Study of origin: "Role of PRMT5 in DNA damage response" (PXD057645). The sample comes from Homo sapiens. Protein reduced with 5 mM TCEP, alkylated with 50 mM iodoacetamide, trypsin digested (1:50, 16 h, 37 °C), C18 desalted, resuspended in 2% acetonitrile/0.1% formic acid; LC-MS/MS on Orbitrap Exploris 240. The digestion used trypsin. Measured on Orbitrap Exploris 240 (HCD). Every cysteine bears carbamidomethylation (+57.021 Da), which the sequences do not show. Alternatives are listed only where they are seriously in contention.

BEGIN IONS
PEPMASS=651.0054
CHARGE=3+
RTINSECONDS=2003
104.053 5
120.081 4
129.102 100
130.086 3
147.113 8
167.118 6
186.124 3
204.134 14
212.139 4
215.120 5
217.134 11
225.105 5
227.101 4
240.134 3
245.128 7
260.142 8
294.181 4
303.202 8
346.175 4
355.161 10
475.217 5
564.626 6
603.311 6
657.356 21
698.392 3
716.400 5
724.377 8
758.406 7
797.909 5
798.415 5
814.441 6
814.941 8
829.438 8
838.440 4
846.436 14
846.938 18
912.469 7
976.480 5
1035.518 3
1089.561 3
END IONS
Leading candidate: KMPFTEKIM[Oxidation]ATPEQVGK
Certainty: 0.99
Alternatives: none in contention
PTMs: oxidation on M9 | Chemical formula: C86H143N21O26S2 | Cleavages seen: 11 of 16 | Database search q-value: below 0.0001 | Taxon: Homo sapiens | Measured neutral mass: 1949.994 Da | Residues the ladder does not order: K1-M2, T5-K7, P12-Q14
Ion assignments: 104.053 -> Imm-M, 120.081 -> Imm-F, 129.102 -> y1-H2O, 130.086 -> y1-NH3, 147.113 -> y1, 186.124 -> y2-H2O, 204.134 -> y2, 260.142 -> b2, 303.202 -> y3, 346.175 -> internal PFT, 355.161 -> internal PEQ, 475.217 -> internal PFTE, 564.626 -> y15^3, 603.311 -> internal PFTEK, 657.356 -> y6, 716.400 -> internal PFTEKI, 724.377 -> y13^2, 758.406 -> y7, 797.909 -> y14^2, 798.415 -> y14^2 M+1, 814.441 -> y15-CH4SO^2, 814.941 -> y15-CH4SO^2 M+1, 829.438 -> y8, 846.436 -> y15^2, 846.938 -> y15^2 M+1, 976.480 -> y9, 1089.561 -> y10